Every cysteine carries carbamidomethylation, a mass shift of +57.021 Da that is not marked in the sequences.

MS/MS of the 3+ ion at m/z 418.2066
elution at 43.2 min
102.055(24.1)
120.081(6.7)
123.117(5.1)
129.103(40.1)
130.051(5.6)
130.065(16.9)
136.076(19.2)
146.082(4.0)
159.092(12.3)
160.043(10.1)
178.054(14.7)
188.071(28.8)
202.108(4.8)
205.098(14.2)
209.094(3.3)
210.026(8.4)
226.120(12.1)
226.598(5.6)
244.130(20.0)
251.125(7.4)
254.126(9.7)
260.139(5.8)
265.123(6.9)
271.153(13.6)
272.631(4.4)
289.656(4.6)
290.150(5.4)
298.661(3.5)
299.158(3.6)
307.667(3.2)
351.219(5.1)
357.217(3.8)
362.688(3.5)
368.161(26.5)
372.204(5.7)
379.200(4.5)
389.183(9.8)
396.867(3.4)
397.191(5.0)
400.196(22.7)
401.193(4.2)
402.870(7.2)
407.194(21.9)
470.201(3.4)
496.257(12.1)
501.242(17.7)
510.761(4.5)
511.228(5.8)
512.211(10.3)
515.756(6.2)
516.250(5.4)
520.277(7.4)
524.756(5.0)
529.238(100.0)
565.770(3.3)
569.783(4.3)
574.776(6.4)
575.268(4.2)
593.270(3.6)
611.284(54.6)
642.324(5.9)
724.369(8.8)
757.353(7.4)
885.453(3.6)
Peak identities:
- 205.10: y(1)
- 368.16: y(2)
- 496.26: y(3)
- 611.28: y(4)
- 724.37: y(5)
- 362.69: y(5)^2+
- 569.78: y(8)^2+
- 271.15: b(2)
- 400.20: b(3)
- 529.24: b(4)
- 265.12: b(4)^2+
- 642.32: b(5)
- 757.35: b(6)
- 885.45: b(7)
- 524.76: b(8)^2+
- 593.27: y(4)-H2O
- 254.13: b(2)-NH3
- 511.23: b(4)-H2O
- 512.21: b(4)-NH3
- 515.76: b(8)-H2O^2+
- 516.25: b(8)-NH3^2+
- 372.20: a(3)
- 501.24: a(4)
- 244.13: internal DK
- 357.22: internal LDK
- 407.19: internal DKY
- 520.28: internal LDKY
- 102.06: imm. E
- 136.08: imm. Y
- 159.09: imm. W
Interpretation: NREELDKYW (confidence 99%)
PTMs: none
Elemental formula: C56H81N15O18
Intensity explained: 64%
Cleavages seen: 8 of 8
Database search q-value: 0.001
Protein match: Keratin, type I cytoskeletal 18 (KRT18, P05783)
Residues: 263-271
Precursor neutral mass: 1251.598 Da
Order taken from the database: none

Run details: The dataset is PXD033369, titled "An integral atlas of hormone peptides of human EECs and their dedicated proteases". Material from Homo sapiens was analysed. Sample conditions: genotype: wild type. A protease was not used on the sample before the peptides were measured. The mass spectrometer was Orbitrap Exploris 480.